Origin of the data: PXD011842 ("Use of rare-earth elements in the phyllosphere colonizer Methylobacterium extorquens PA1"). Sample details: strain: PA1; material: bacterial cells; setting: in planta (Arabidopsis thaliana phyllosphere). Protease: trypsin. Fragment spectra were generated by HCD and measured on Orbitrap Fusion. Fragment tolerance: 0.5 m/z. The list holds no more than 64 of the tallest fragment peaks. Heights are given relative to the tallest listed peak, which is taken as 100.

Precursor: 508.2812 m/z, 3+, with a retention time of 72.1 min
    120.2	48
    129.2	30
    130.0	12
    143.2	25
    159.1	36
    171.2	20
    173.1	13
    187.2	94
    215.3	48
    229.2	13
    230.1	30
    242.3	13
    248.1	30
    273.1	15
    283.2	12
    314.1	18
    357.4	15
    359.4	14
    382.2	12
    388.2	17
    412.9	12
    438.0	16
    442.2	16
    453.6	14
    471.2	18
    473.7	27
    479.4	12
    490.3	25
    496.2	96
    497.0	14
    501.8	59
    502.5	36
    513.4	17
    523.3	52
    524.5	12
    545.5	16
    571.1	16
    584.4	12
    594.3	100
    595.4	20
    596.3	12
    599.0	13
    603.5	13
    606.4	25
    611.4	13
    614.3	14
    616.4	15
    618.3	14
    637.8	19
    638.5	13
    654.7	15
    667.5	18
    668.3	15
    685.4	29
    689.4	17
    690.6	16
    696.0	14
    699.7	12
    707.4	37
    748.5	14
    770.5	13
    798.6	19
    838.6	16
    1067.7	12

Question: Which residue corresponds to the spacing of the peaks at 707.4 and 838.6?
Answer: Here the gap is 131.2, a match for methionine (M) with its residue mass of 131.0.

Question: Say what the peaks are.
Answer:
m/z 248.1: y2
m/z 523.3: y4
m/z 594.3: y5
m/z 707.4: y6
m/z 838.6: y7
m/z 1067.7: y10
m/z 215.3: b2
m/z 614.3: b7
m/z 685.4: b8
m/z 187.2: a2
m/z 120.2: F immonium
m/z 595.4: y5+i

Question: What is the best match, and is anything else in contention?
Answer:
#1 TIVAATGAMLAFQTK, 99%

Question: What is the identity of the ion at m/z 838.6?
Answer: The peak at m/z 838.6 is the ion y7, which here means the last 7 residues (MLAFQTK), charge 1+.